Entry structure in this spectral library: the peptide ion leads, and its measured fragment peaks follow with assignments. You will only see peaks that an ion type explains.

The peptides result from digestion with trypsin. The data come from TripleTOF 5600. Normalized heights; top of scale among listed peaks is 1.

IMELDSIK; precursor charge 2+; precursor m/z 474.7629
84.082; 0.01 immonium K-NH3
86.097; 0.51 immonium L/I
104.052; 0.04 immonium M
129.102; 0.02 y1-H2O
130.083; 0.02 y1-NH3
147.108; 0.03 y1
217.137; 0.56 a2
233.094; 0.02 int. ME-CO
245.133; 0.18 b2
260.199; 0.03 y2
261.089; 0.07 int. ME
347.231; 0.10 y3
374.170; 0.03 b3
462.257; 0.06 y4
575.328; 0.13 y5
686.378; 0.04 y6-H2O
704.376; 1.00 y6
835.423; 0.58 y7
948.509; 0.17 parent
Confidence in the match: 99%

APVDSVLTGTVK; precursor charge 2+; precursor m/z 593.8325
70.066; 0.25 immonium P
72.082; 0.16 immonium V
86.098; 0.07 immonium L/I
129.099; 0.04 y1-H2O
141.101; 0.22 a2
147.109; 0.07 y1
169.094; 0.29 b2
197.126; 0.06 int. PV
240.166; 0.04 a3
246.176; 0.03 y2
268.172; 0.07 b3
284.128; 0.04 int. VDS-H2O
302.135; 0.05 int. VDS
383.193; 0.19 b4
399.190; 0.06 int. PVDS
404.251; 0.08 y4
415.216; 0.04 int. DSVL
470.223; 0.03 b5
498.261; 0.03 int. PVDSV
505.300; 0.22 y5
551.271; 0.04 b6-H2O
618.372; 0.31 y6
717.448; 0.10 y7
804.483; 0.22 y8
901.497; 0.05 y9-H2O
919.513; 1.00 y9
1018.585; 0.34 y10
1097.625; 0.04 y11-H2O
1115.636; 0.44 y11
1186.657; 0.96 parent
Confidence in the match: 99%

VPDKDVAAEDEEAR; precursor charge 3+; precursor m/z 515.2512
70.066; 0.26 immonium P
72.081; 1.00 immonium V
175.112; 0.11 y1
246.164; 0.14 y2
375.192; 0.19 y3
456.206; 0.14 int. PDKD
504.235; 0.15 y4
619.279; 0.44 y5
654.357; 0.12 b6
722.831; 0.18 y13++
725.376; 0.12 b7
748.302; 0.27 y6
796.431; 0.21 b8
819.368; 0.21 y7
890.404; 0.13 y8
989.414; 0.11 y9
1232.552; 0.11 y11
1426.657; 0.13 y13-H2O
1444.633; 0.21 y13
Confidence in the match: 99%

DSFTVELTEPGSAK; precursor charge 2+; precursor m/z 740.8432
70.066; 0.09 immonium P
86.096; 0.13 immonium L/I
120.079; 0.38 immonium F
129.100; 0.09 y1-H2O
203.060; 0.06 b2
218.151; 0.05 y2
231.097; 0.06 int. TE
231.113; 0.11 int. FT-H2O
249.123; 0.08 int. FT
305.182; 0.07 y3
313.151; 0.07 int. PGSA
332.124; 0.25 b3-H2O
350.143; 0.06 b3
362.208; 0.05 y4
433.177; 0.42 b4-H2O
441.238; 0.06 y5-H2O
451.187; 0.12 b4
459.262; 1.00 y5
532.243; 0.13 b5-H2O
570.286; 0.09 y6-H2O
588.297; 0.10 y6
689.344; 0.30 y7
802.444; 0.15 y8
913.463; 0.08 y9-H2O
931.476; 0.59 y9
932.495; 0.10 y9 M+1
1030.547; 0.20 y10
1131.575; 0.07 y11
Confidence in the match: 99%

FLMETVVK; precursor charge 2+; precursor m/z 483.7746
72.081; 0.06 immonium V
84.080; 0.02 immonium K-NH3
86.095; 0.28 immonium L/I
104.052; 0.04 immonium M
120.079; 0.68 immonium F
130.085; 0.02 y1-NH3
147.107; 0.06 y1
233.099; 0.02 int. ME-CO
233.162; 1.00 a2
246.181; 0.07 y2
261.094; 0.05 int. ME
261.161; 0.30 b2
344.126; 0.07 int. MET-H2O
345.245; 0.02 y3
362.142; 0.11 int. MET
429.237; 0.04 int. ETVV
446.292; 0.04 y4
461.209; 0.07 int. METV
557.308; 0.03 y5-H2O
575.326; 0.15 y5
706.382; 0.03 y6
819.474; 0.13 y7
820.432; 0.04 b7
966.531; 0.08 parent
Confidence in the match: 99%